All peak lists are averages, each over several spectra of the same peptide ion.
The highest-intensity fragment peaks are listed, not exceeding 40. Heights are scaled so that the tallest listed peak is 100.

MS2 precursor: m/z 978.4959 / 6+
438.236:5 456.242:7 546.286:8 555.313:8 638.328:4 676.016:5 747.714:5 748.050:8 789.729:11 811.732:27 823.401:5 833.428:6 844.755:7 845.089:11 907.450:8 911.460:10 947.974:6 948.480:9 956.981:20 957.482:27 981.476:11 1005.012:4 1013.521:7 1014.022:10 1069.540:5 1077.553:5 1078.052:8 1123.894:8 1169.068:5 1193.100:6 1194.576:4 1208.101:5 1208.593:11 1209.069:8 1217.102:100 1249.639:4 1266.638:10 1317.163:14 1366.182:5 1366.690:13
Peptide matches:
- TVSWNSGALTSGVHTFPAVLQSSGLYSLSSVVTVPSSSLGTQTYIC(cam)NVNHKPSNTK - weak
Peak labels:
  546.286 y5
  981.476 y17++
  1217.102 y22++
  811.732 y22+++
  1266.638 y23++
  844.755 y23+++
  1317.163 y24++
  1366.690 y25++
  911.460 y25+++
  823.401 b16++
  907.450 b18++
  956.981 b19++
  1013.521 b20++
  1077.553 b21++
  1193.100 b24++
  1249.639 b25++
  1208.101 y22-H2O++
  1208.593 y22-NH3++
  947.974 b19-H2O++
  948.480 b19-NH3++
  1005.012 b20-NH3++
  1366.182 b27-NH3++
  845.089 y23+++ isotope
  957.482 b19++ isotope
  1014.022 b20++ isotope
  1078.052 b21++ isotope

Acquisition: Fragmented using HCD.